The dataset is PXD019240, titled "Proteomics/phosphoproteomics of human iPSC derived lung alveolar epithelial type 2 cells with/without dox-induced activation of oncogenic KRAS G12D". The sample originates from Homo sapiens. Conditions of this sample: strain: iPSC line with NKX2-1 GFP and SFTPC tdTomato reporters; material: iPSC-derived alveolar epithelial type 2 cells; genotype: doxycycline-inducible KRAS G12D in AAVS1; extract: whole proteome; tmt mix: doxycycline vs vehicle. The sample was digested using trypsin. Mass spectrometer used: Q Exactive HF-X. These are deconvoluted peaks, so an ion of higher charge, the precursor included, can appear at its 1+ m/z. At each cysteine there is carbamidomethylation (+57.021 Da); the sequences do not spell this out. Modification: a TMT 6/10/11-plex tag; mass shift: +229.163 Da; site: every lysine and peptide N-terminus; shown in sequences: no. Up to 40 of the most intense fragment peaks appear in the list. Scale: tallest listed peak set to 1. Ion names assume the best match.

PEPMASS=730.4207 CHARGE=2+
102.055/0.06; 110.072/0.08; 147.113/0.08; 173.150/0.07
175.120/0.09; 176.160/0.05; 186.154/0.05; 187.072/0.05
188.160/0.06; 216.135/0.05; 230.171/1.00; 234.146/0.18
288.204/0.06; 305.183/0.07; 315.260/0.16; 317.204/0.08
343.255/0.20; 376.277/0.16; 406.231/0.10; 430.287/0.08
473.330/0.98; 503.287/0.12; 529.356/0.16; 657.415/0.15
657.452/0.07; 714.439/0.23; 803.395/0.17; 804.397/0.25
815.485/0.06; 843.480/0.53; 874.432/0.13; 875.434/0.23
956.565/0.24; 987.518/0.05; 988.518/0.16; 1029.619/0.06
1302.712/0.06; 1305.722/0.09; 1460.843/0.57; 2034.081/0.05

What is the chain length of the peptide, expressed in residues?
Residues: 9.

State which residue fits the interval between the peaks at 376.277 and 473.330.
The gap equals 97.053 and corresponds to proline (P), which has a residue mass of 97.053.

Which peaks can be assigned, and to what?
230.171  intact tag
473.330  y2
343.255  b1
803.395  b5
315.260  a1
376.277  y1
874.432  b6
503.287  b2
657.452  y4
987.518  b7

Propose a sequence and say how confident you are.
ICANDAIPK 0.99

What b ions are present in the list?
b1, b2, b5, b6 and b7.

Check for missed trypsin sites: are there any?
None were missed.

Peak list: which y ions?
y1, y2 and y4.